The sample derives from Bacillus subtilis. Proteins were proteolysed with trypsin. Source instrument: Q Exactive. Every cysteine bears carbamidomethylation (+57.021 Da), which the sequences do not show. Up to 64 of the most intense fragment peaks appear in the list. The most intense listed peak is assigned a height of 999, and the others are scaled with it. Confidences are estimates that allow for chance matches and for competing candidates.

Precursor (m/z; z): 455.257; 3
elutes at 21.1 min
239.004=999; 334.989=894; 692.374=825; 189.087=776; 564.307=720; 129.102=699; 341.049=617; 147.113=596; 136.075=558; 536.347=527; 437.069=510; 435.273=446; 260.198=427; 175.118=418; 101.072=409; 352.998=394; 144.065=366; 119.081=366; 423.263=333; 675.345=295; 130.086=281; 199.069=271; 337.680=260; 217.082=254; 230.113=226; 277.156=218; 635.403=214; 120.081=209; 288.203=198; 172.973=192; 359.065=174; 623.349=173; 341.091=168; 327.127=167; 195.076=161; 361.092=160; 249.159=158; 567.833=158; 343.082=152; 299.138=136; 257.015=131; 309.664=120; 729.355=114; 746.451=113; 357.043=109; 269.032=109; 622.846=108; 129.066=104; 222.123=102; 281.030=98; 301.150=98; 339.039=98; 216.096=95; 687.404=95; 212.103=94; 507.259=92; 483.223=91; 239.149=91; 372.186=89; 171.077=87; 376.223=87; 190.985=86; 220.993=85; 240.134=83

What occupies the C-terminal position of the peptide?
Lysine (K).

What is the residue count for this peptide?
A total of 11 residues.

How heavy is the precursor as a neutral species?
Mass (neutral) 1362.749 Da, computed as (m/z − 1.00728) × 3.

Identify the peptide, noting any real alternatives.
* TQKQDQVLYLK | 99%

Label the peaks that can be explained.
mz,ion
147.113,y1 +K
260.198,y2 +L
423.263,y3 +Y
536.347,y4 +L
635.403,y5 +V
567.833,y9²⁺
230.113,b2 +TQ
301.150,b5²⁺ +KQD
729.355,b6 +Q
129.102,y1-H2O
130.086,y1-NH3
746.451,y6-NH3
622.846,y10-H2O²⁺
623.349,y10-NH3²⁺
212.103,b2-H2O
372.186,int. KQD
376.223,int. VLY
101.072,imm. Q
136.075,imm. Y

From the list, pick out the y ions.
y1, y2, y3, y4, y5 and y9.